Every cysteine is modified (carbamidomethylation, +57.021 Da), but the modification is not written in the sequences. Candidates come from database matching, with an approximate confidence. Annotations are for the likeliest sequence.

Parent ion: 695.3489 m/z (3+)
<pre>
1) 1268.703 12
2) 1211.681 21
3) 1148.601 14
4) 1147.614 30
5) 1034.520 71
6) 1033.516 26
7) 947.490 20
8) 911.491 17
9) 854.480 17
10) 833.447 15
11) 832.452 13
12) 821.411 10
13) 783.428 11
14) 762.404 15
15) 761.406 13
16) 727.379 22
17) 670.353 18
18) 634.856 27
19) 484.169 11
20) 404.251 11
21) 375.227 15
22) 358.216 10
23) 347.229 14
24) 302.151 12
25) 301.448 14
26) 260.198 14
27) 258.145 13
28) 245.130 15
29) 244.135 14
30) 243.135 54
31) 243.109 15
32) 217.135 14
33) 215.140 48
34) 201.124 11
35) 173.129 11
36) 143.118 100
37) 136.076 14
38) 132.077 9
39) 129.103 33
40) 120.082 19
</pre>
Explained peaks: no assignments
Candidates, best first: none found
Neutral mass: 2083.025 Da

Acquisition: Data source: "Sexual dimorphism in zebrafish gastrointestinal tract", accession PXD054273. The sample was prepared from Danio rerio. Sample conditions: material: gastrointestinal tract. Proteins were digested with trypsin. Spectra were recorded on Q Exactive HF using HCD fragmentation.